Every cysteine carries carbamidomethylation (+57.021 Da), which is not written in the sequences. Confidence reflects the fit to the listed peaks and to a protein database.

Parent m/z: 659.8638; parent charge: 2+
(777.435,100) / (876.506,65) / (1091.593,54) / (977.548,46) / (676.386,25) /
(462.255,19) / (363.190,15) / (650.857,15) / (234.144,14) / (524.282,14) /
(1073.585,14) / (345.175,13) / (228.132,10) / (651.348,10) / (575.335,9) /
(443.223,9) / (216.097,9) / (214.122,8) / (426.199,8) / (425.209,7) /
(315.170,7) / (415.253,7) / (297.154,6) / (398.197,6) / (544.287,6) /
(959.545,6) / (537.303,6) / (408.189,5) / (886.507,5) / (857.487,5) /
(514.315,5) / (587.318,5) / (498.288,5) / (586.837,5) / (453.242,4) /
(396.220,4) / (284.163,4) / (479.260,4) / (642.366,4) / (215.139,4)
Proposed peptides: {"AGVNTVTTLVESK": "very strong, 99%"}
Modifications: none
Precursor mass error: -0.7 ppm
Share of listed intensity explained: 86%
Cleavages seen: 9 of 12
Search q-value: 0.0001
Order not shown by the fragments: A1-V3, S12-K13
Peak identities: 234.144 [y2], 363.190 [y3], 462.255 [y4], 575.335 [y5], 676.386 [y6], 777.435 [y7], 876.506 [y8], 977.548 [y9], 1091.593 [y10], 228.132 [b3], 443.223 [b5], 345.175 [y3-H2O], 959.545 [y9-H2O], 1073.585 [y10-H2O], 537.303 [y10-H2O 2+], 586.837 [y11-H2O 2+], 587.318 [y11-NH3 2+], 425.209 [b5-H2O], 426.199 [b5-NH3], 524.282 [b6-H2O], 650.857 [precursor-H2O 2+], 651.348 [precursor-NH3 2+], 215.139 [internal-TL], 216.097 [internal-NT], 415.253 [internal-VTTL]

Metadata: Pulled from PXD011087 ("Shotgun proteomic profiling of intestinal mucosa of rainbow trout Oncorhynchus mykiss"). Source organism: Oncorhynchus mykiss. Proteolysis was carried out with trypsin. Spectrometer: TripleTOF 5600.